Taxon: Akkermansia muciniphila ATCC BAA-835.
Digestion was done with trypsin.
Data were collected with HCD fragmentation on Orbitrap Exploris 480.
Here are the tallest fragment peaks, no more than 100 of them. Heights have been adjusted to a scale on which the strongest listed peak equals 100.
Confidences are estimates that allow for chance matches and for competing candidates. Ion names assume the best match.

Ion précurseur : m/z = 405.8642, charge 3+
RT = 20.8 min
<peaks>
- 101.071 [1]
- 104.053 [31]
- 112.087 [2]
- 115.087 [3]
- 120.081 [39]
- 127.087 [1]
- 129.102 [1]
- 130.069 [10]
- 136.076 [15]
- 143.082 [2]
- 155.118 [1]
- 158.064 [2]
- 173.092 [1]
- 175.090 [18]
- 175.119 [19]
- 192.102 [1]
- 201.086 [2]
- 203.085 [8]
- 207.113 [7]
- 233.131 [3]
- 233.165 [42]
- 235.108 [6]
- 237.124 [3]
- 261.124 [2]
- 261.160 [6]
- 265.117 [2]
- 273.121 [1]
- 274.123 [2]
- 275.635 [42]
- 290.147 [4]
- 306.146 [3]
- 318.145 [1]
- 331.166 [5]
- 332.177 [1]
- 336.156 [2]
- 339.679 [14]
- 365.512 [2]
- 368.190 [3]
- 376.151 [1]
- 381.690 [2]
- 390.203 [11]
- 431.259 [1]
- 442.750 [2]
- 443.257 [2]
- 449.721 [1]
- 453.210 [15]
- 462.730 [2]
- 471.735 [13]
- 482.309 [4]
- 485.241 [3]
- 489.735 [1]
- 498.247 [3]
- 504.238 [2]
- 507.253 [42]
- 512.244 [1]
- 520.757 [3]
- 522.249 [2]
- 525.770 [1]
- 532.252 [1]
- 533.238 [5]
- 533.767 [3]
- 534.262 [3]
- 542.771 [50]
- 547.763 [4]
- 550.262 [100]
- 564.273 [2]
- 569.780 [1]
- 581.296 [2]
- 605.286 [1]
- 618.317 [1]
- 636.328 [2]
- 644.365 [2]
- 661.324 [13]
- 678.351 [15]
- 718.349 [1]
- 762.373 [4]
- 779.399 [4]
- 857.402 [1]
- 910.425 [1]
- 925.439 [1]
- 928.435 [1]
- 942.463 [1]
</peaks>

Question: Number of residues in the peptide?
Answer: It contains 10 residues.

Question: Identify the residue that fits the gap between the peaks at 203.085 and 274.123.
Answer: Taking the difference yields 71.038, in agreement with alanine (A), residue mass 71.037.

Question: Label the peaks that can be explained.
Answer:
175.12,y1
581.30,y4
678.35,y5
339.68,y5^2+
779.40,y6
390.20,y6^2+
942.46,y7
471.74,y7^2+
507.25,y8^2+
542.77,y9^2+
203.09,b2
274.12,b3
564.27,y4-17
661.32,y5-17
331.17,y5-17^2+
762.37,y6-17
381.69,y6-17^2+
925.44,y7-17
462.73,y7-18^2+
498.25,y8-18^2+
533.77,y9-18^2+
534.26,y9-17^2+
175.09,a2
115.09,internal AA-28
143.08,internal AA
207.11,internal AY-28
235.11,internal AY
237.12,internal YT-28
265.12,internal YT
306.15,internal AAY
318.15,internal AYT-18
336.16,internal AYT
504.24,internal PCFR
104.05,imm. M
112.09,imm. R-17
120.08,imm. F
136.08,imm. Y

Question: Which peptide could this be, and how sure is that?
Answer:
#1 MAAYTPCFRR: 99%

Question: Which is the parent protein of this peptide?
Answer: Serine--tRNA ligase (serS, B2UPP6), residues 254 to 263.